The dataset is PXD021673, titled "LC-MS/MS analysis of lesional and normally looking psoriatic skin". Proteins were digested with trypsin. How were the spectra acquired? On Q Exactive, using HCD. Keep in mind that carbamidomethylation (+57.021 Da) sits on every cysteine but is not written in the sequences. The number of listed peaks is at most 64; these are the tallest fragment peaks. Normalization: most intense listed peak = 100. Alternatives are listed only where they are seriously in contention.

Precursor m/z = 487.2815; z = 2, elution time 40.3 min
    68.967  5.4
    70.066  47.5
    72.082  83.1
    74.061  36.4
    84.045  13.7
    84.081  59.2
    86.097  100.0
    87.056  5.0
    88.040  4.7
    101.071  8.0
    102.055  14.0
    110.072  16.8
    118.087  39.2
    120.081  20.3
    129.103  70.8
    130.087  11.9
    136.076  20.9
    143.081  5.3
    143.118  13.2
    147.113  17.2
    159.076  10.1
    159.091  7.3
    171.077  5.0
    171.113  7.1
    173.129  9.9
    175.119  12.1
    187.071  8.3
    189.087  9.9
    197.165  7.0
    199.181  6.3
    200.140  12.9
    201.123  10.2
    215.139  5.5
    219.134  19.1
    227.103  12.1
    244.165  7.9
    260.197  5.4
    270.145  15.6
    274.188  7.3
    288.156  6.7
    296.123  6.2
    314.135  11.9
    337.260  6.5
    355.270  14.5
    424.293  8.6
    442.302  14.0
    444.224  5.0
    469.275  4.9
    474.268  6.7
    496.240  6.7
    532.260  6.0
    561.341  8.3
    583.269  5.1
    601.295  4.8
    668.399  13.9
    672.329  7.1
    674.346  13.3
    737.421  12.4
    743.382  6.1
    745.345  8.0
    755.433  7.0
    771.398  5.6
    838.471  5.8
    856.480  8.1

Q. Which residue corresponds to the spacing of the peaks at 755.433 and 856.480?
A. For a gap of 101.047, the match is threonine (T), with residue mass 101.048.

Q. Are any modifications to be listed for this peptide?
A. Nope.

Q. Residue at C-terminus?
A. Valine [V].

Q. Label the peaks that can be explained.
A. immonium P (70.066) | immonium V (72.082) | immonium T (74.061) | immonium E-H2O (84.045) | immonium K-NH3 (84.081) | immonium L/I (86.097) | immonium E (102.055) | y1 (118.087) | ST-H2O internal (171.077) | ST internal (189.087) | y2-H2O (201.123) | y2 (219.134) | PE internal (227.103) | y3-H2O (288.156) | SPE-H2O internal (296.123) | SPE internal (314.135) | b3-H2O (337.260) | b3 (355.270) | b4-H2O (424.293) | b4 (442.302) | y5 (532.260) | b6 (668.399) | b7-H2O (737.421) | b7 (755.433) | b8-H2O (838.471) | b8 (856.480)

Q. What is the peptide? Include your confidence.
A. KLISPESTV
Confidence: 99%
Could also be: none found